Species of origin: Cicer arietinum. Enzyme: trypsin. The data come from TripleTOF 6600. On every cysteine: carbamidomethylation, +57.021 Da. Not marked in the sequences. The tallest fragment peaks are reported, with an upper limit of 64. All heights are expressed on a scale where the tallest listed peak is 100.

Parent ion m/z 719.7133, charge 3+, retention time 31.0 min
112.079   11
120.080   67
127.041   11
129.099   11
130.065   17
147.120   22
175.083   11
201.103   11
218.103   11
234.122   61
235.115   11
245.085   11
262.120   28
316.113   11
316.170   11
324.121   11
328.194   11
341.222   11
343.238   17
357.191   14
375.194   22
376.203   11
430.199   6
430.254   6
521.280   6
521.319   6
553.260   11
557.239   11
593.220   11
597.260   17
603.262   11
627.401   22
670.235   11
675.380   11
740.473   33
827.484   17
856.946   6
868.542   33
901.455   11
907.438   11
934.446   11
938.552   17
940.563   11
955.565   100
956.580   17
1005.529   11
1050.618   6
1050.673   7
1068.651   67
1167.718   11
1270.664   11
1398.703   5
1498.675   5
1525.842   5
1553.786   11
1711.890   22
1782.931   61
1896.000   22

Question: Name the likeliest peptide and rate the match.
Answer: NFLAGEEDNVISQIQRPVK
Certainty: very high, 99%

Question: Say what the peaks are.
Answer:
120.080: imm(F)
234.122: a2+
262.120: b2+
316.113: int(GEE)
343.238: y3+
357.191: b3-H2O+
627.401: y5+
740.473: y6+
868.542: y7+
938.552: y8-NH3+
955.565: y8+
1068.651: y9+
1167.718: y10+
1525.842: y13+
1711.890: y15+
1782.931: y16+
1896.000: y17+

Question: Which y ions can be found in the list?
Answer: y3, y5, y6, y7, y8, y9, y10, y13, y15, y16 and y17.

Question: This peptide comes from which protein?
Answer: Vicilin-like (LOC101515515, A0A1S2XQR4), residues 388 to 406 (shared; other genes: 2).